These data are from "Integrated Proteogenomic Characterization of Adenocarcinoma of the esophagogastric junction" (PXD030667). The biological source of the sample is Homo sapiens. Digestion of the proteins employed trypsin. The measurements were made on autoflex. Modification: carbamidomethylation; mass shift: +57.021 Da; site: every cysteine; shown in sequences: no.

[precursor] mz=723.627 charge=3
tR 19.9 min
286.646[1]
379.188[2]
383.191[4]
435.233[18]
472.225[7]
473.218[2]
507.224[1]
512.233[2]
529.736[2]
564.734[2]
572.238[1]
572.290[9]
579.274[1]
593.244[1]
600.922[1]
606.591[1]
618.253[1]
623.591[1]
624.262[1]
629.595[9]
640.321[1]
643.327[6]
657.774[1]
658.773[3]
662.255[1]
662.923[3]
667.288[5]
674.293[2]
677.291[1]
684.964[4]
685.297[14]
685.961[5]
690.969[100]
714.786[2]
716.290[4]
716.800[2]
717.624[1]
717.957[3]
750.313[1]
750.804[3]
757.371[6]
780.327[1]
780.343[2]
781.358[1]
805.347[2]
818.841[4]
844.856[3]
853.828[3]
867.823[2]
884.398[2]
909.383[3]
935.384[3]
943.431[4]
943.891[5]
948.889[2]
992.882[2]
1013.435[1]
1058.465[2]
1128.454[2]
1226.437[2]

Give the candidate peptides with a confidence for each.
ALS[Phospho]EEKDEEDGENAHPYR - 99%

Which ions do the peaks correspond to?
286.646: y4^2 | 379.188: y6^2 | 383.191: b4-H3PO4 | 435.233: y3 | 472.225: y8^2 | 507.224: b9-H3PO4^2 | 512.233: b5-H3PO4 | 529.736: y9^2 | 564.734: b10-H3PO4^2 | 572.290: y4 | 593.244: b11-H3PO4^2 | 606.591: y15^3 | 640.321: b6-H3PO4 | 643.327: y5 | 657.774: b12-H3PO4^2 | 658.773: y11^2 | 662.255: y16^3 | 690.969: p-H3PO4^3 | 714.786: b13-H3PO4^2 | 716.290: y12^2 | 717.624: p-H2O^3 | 717.957: p-NH3^3 | 750.313: b14-H3PO4^2 | 757.371: y6 | 780.343: y13^2 | 818.841: b15-H3PO4^2 | 844.856: y14^2 | 867.823: b15^2 | 884.398: b8-H3PO4 | 909.383: y15^2 | 943.431: y8 | 943.891: y16-H3PO4^2 | 948.889: b17-H3PO4^2 | 992.882: y16^2 | 1013.435: b9-H3PO4 | 1058.465: y9 | 1128.454: b10-H3PO4 | 1226.437: b10